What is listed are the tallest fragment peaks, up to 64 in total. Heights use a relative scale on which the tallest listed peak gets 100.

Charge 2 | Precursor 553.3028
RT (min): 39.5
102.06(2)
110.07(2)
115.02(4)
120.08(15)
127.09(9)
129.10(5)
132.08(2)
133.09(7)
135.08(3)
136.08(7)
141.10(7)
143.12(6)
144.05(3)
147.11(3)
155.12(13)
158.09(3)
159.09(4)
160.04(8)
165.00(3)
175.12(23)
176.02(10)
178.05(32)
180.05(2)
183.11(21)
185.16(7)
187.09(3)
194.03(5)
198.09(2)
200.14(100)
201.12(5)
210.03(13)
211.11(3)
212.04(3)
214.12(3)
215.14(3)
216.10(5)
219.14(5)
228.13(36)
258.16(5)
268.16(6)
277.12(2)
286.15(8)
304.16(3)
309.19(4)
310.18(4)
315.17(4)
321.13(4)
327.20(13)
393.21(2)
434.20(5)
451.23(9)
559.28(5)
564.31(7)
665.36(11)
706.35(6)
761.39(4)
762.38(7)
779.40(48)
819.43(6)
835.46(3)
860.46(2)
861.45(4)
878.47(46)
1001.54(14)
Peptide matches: {"NLVNTIFER": 0.99}
Mods: none
Calculated monoisotopic mass: 1104.5928 Da
Precursor mass error: -1.5 ppm
Order taken from the database: N1-L2
Labelled peaks: imm(E) 102.06, imm(F) 120.08, y1-NH3 158.09, y1 175.12, internal-NT-H2O 198.09, a2 200.14, b2-NH3 211.11, internal-VN 214.12, internal-TI 215.14, internal-NT 216.10, b2 228.13, internal-FE 277.12, y2-H2O 286.15, y2 304.16, b3-H2O 309.19, b3-NH3 310.18, internal-VNT 315.17, b3 327.20, y3-NH3 434.20, y3 451.23, y4 564.31, y5 665.36, y6-H2O 761.39, y6-NH3 762.38, y6 779.40, y7-H2O 860.46, y7-NH3 861.45, y7 878.47

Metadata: Origin (species): Macrostomum lignano. Recorded for this sample: strain: DV1; material: adhesive footprints. The proteins underwent trypsin digestion. Instrument: Q Exactive; fragmentation: HCD.